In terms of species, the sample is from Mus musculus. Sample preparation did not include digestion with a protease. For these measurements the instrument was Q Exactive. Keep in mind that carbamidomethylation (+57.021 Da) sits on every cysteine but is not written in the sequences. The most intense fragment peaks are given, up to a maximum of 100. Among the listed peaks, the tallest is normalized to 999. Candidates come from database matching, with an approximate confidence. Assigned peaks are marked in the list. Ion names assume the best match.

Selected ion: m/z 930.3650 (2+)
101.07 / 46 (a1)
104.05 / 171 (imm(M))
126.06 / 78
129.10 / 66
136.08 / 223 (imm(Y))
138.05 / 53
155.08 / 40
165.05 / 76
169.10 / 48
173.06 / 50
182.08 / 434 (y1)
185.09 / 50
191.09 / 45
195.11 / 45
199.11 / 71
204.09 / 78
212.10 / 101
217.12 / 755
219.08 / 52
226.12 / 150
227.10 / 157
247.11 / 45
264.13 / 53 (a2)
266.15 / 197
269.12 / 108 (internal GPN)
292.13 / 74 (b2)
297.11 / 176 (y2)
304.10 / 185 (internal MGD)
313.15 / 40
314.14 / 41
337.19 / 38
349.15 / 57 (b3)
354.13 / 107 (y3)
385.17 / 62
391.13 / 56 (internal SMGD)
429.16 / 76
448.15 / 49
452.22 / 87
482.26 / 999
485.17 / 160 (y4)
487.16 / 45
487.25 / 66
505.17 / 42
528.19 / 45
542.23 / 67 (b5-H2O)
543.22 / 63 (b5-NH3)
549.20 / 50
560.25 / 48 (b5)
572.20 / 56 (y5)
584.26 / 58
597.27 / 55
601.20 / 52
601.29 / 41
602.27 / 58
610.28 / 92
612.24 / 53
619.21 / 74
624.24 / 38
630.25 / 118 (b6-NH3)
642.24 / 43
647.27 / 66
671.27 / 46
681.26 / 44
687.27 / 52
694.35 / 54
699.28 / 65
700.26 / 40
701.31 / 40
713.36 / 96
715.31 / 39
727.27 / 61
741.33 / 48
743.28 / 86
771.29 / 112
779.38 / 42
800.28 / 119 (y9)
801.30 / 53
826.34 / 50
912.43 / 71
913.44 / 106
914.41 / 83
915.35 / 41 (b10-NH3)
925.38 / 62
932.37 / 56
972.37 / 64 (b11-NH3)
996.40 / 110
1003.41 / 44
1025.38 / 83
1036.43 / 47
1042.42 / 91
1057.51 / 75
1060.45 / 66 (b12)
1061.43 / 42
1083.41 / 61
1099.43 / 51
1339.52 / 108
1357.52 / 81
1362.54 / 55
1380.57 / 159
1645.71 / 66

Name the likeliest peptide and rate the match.
QYGPNSGGGNGAGGGGSMGDY
Conf.: very strong
Competing matches: n/a

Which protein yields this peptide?
Alpha-actinin-4 (Actn4, P57780), residues 12 to 32.